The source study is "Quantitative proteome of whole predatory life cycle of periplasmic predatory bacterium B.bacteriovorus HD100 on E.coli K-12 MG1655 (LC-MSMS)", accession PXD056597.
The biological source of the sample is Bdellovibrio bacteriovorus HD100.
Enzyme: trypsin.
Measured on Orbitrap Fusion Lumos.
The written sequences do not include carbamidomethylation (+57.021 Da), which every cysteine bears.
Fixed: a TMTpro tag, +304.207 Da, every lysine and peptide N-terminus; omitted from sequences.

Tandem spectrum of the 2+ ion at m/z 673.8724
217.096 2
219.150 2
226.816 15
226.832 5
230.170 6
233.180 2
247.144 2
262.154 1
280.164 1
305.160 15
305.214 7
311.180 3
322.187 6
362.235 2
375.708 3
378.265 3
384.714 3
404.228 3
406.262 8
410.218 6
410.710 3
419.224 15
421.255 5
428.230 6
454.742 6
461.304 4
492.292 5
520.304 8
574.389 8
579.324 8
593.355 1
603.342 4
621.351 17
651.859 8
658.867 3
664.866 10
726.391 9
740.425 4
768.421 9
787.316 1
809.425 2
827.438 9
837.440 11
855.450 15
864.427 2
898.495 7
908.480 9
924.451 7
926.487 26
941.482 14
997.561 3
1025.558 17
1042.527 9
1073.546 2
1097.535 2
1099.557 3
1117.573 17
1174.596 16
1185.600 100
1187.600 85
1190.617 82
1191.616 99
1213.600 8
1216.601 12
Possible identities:
1) TNTFSAVFR: 99%
Mods: only the fixed ones | Error: -0.9 ppm | Intensity explained: 31% | From protein: Asparagine--tRNA ligase (asnS, Q6MP15) | Protein's organism: Bdellovibrio bacteriovorus | Observed mass: 1345.730 Da
Ions assigned: y2+ +FR 322.19 | y3+ +V 421.26 | y4+ +A 492.29 | y5+ +S 579.32 | y6+ +F 726.39 | y7+ +T 827.44 | y8+ +N 941.48 | b1+ +T 406.26 | b2+ +N 520.30 | b3+ +T 621.35 | b4+ +F 768.42 | b5+ +S 855.45 | b6+ +A 926.49 | b7+ +V 1025.56 | y2-NH3+ 305.16 | y3-NH3+ 404.23 | y7-H2O+ 809.43 | y8-NH3+ 924.45 | b3-H2O+ 603.34 | b5-H2O+ 837.44 | b6-H2O+ 908.48 | a1+ 378.27 | a3+ 593.36 | a4+ 740.43 | a6+ 898.50 | a7+ 997.56 | precursor-H2O++ 664.87 | whole tag 305.21